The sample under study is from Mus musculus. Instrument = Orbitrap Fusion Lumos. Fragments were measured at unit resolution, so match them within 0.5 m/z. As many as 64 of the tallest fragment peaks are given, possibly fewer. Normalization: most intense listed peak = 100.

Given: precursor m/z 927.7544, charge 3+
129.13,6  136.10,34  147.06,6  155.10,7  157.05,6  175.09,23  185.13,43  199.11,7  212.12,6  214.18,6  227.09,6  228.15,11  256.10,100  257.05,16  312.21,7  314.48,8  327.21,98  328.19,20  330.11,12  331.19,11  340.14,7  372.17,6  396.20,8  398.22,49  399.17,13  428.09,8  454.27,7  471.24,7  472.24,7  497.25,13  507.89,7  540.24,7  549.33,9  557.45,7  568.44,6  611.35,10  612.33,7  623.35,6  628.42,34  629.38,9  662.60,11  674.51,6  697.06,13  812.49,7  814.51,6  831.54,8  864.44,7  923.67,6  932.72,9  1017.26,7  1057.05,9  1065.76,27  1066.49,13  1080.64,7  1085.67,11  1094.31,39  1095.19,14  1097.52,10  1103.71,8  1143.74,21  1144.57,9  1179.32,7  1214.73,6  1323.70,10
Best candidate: [Acetyl]-AAAAAVGPGLGSGPGDS[Phospho]PEGPEADAPERR (confidence 0.98)
Elemental formula: C112H178N35O46P | Monoisotopic mass: 2780.2403 Da | Bonds covered: 14 of 28 | From protein: Vacuolar protein sorting-associated protein 51 homolog (Vps51, Q3UVL4) | Location: 2-30 | Observed mass: 2780.241 Da
Fragment matches:
- y1, 175.09
- b2, 185.13
- a3, 228.15
- b3, 256.10
- b4, 327.21
- y2, 331.19
- y6^2, 372.17
- b5, 398.22
- b5 M+1, 399.17
- y8^2, 472.24
- b6, 497.25
- y4, 557.45
- y5-NH3, 611.35
- a8, 623.35
- y5, 628.42
- y5 M+1, 629.38
- y12^2, 662.60
- y13-H3PO4^2, 697.06
- y7, 814.51
- y16-H3PO4^2, 831.54
- y21-H3PO4^2, 1017.26
- y21-H2O^2, 1057.05
- y22-H3PO4^2 or y21^2, 1065.76
- y23-H3PO4^2, 1094.31
- y10, 1097.52
- y24-H3PO4^2, 1143.74
- y25-H3PO4^2, 1179.32
- y26-H3PO4^2, 1214.73
- y12, 1323.70